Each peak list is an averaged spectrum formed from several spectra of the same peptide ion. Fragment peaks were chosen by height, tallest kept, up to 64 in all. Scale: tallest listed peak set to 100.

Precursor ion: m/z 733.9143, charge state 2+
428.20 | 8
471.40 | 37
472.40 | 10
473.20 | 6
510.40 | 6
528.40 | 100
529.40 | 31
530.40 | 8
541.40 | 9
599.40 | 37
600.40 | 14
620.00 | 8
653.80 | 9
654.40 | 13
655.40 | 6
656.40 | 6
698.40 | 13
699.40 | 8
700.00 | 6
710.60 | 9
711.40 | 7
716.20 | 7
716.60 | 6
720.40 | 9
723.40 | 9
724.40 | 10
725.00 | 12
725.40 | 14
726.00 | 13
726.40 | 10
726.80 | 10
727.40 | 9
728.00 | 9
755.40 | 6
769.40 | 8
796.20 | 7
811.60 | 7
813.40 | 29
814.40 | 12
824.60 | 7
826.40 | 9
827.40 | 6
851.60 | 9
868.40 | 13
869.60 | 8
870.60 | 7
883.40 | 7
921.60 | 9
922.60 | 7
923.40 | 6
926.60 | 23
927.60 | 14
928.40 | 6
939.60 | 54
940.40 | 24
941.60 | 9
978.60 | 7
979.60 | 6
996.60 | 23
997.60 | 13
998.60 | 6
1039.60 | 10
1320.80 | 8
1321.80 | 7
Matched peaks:
528.40  y5
939.60  b9
471.40  y4
599.40  y6
529.40  y5 isotope
813.40  y8
940.40  b9 isotope
926.60  y9
996.60  b10
600.40  y6 isotope
927.60  y9 isotope
698.40  y7
997.60  b10 isotope
654.40  b6
868.40  b8
814.40  y8 isotope
725.00  prec-H2O++
472.40  y4 isotope
1039.60  y10
541.40  b5
921.60  b9-H2O
1320.80  b13
620.00  y12++
428.20  b4
869.60  b8 isotope
699.40  y7 isotope
769.40  b7
1321.80  b13 isotope
978.60  b10-H2O
655.40  b6 isotope
510.40  y5-H2O
Call: IDAQLLDVAGPNLK
Estimated confidence: confident
Modified residues: none; Intensity explained: 68%; Bonds covered: 9 of 13; Residues the ladder does not order: I1-D2, A3-Q4, P11-L13

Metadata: The sample comes from Danio rerio. Fragmentation method: CID. Fragment tolerance: 0.5 m/z.